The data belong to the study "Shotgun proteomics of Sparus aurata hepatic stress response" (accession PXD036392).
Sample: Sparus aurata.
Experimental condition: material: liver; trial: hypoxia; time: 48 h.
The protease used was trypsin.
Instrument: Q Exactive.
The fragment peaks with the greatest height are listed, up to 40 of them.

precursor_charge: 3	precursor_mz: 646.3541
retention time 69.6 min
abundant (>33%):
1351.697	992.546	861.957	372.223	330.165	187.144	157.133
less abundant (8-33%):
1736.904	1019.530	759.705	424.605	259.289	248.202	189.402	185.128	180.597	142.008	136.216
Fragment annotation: 372.223: y3 +PQK, 861.957: y15++, 330.165: b3 +TLD, 187.144: a2
Suggested sequence: TLDLQQIRPDVGTQPQK - 60%
Precursor neutral mass: 1936.040 Da